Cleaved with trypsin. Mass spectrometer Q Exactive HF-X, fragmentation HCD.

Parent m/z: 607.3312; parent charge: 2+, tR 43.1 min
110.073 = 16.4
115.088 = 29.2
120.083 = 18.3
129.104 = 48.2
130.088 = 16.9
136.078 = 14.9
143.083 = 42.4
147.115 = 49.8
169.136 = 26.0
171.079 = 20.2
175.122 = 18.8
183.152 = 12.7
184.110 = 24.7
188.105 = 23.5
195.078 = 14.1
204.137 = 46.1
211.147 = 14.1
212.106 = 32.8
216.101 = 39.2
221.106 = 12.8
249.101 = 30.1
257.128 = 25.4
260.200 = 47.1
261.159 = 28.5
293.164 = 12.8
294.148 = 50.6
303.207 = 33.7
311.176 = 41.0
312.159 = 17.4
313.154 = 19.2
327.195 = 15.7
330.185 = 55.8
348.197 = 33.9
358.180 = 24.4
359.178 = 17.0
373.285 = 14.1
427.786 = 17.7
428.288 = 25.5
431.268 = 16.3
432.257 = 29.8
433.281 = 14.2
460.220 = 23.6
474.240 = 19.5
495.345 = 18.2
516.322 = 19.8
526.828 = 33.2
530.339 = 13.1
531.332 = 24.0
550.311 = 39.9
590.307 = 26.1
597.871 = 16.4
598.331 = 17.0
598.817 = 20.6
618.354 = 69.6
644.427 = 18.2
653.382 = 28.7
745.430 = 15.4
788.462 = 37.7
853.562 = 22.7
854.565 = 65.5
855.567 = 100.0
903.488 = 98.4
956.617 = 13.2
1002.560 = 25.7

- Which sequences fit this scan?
  NPVDGISVEVGK [confident]

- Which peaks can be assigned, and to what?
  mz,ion
903.488,y9
618.354,y6
294.148,b3-NH3
147.115,y1
129.104,y1-H2O
204.137,y2
311.176,b3
550.311,y11 2+
788.462,y8
303.207,y3
212.106,b2
1002.560,y10
184.110,a2
598.817,p-NH3 2+
312.159,internal PVD
598.331,p-H2O 2+
130.088,y1-NH3
195.078,b2-NH3
293.164,b3-H2O

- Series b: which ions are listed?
  b2 and b3.

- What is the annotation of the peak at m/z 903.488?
  The ion y9 accounts for m/z 903.488: the last 9 residues (DGISVEVGK), charge 1+.